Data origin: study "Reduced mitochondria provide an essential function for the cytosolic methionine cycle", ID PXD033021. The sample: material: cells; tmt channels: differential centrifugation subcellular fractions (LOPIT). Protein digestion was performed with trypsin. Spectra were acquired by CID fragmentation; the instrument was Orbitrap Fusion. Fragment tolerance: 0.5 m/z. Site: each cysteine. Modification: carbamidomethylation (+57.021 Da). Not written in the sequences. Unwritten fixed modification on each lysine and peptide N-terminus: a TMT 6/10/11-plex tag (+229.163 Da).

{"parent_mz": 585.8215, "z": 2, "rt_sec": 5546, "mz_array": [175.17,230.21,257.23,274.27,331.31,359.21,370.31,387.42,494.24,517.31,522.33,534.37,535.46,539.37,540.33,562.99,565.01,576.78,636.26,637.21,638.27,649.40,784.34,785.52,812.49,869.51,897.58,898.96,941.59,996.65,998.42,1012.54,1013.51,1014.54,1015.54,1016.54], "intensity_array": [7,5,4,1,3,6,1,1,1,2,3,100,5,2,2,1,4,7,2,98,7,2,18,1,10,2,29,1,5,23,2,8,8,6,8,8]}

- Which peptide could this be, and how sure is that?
  EYDFIVR
Estimated confidence: 99%
Next best: none close

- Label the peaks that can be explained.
  175.17 [y1], 257.23 [y2-NH3], 274.27 [y2], 331.31 [a1], 359.21 [b1], 522.33 [b2], 534.37 [y4], 535.46 [y4 isotope], 576.78 [p-H2O^2], 637.21 [b3], 638.27 [b3 isotope], 649.40 [y5], 784.34 [b4], 785.52 [b4 isotope], 812.49 [y6], 897.58 [b5], 996.65 [b6]

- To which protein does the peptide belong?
  V-type proton ATPase subunit H (PAPYR_4911, A0ABQ8UIR4), residues 48 to 54.